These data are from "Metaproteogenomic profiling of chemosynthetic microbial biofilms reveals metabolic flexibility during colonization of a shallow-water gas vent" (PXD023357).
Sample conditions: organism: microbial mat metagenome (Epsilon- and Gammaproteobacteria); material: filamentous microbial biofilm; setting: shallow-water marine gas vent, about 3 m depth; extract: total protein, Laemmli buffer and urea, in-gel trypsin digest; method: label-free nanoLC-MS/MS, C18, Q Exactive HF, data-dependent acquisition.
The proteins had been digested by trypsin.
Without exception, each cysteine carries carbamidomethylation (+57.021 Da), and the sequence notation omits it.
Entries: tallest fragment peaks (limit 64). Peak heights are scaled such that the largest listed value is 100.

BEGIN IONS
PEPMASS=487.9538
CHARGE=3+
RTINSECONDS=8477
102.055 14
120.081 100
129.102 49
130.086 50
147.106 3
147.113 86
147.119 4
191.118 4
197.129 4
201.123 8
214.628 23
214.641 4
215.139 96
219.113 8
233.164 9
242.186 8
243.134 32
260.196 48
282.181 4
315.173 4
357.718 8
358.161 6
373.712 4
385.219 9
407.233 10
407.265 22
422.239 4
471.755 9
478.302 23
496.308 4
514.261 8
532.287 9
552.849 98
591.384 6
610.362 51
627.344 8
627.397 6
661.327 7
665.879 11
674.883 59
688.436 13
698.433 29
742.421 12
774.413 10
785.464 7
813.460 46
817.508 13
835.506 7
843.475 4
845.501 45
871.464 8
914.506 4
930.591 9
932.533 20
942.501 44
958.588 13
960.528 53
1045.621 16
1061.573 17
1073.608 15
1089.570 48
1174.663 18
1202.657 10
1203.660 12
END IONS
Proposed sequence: LEDLRFPIAFIK (prob. 99%)
Modifications: none
Chemical formula: C71H112N16O17
Error: +0.3 ppm
Bond coverage: 11 of 11
Neutral mass: 1460.840 Da
Residues the ladder does not order: none
Peak labels: 120.08 is imm. F, 552.85 is y(9)++, 215.14 is a(2), 147.11 is y(1), 674.88 is y(11)++, 610.36 is y(10)++, 130.09 is y(1)-NH3, 129.10 is y(1)-H2O, 260.20 is y(2), 243.13 is b(2), 478.30 is y(4), 407.27 is y(3), 1174.66 is a(10), 102.06 is imm. E, 688.44 is y(6), 1203.66 is b(10) 13C, 665.88 is y(11)-H2O++, 1202.66 is b(10), 774.41 is b(6), 532.29 is int. DLRF, 385.22 is int. DLR, 871.46 is b(7), 219.11 is int. AF, 627.34 is b(5), 242.19 is y(2)-H2O, 514.26 is int. EDLR, 835.51 is y(7), 591.38 is y(5), 358.16 is b(3), 282.18 is int. PIA, 496.31 is y(8)++, 843.48 is a(7), 191.12 is int. AF-CO